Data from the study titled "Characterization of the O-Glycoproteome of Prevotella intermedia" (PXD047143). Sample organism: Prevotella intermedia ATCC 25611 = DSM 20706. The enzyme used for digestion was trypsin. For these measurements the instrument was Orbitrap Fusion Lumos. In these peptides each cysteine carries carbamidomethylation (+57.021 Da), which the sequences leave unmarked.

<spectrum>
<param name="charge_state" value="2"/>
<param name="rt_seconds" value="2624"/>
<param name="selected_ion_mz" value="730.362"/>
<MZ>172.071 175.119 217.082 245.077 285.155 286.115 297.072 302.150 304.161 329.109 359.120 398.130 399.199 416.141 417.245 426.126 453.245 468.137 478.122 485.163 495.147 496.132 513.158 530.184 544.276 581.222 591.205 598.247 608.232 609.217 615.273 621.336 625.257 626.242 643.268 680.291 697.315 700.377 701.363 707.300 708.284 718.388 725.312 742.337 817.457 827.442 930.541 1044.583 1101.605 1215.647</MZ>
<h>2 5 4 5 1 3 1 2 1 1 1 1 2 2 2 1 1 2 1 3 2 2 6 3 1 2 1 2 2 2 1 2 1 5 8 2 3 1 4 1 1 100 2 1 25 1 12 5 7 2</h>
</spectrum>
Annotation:
| m/z | ion |
|---|---|
| 718.388 | y6 |
| 817.457 | y7 |
| 930.541 | y8 |
| 643.268 | b6 |
| 1101.605 | y10 |
| 513.158 | b5-NH3 |
| 626.242 | b6-NH3 |
| 245.077 | b2 |
| 175.119 | y1 |
| 1044.583 | y9 |
| 217.082 | a2 |
| 701.363 | y6-NH3 |
| 286.115 | int(NGN) |
| 530.184 | b5 |
| 399.199 | int(NGNL) |
| 621.336 | y5 |
| 416.141 | b4 |
| 1215.647 | y11 |
| 172.071 | int(NG) |
| 725.312 | b7-NH3 |
| 417.245 | y3 |
| 302.150 | int(PGF) |
| 359.120 | b3 |
| 304.161 | y2 |
| 285.155 | int(GNL) |
| 625.257 | b6-H2O |
| 398.130 | b4-H2O |
| 615.273 | a6 |
| 544.276 | int(PGFIE) |
| 742.337 | b7 |
| 700.377 | y6-H2O |
Ranked matches:
1. DENGNLVPGFIER (near certain)
Molecular formula: C63H98N18O22 | Calculated mass: 1458.7103 Da | Share of listed intensity explained: 88% | Cleavages seen: 10 of 12 | Residues whose order the peaks leave open: D1-E2, G9-F10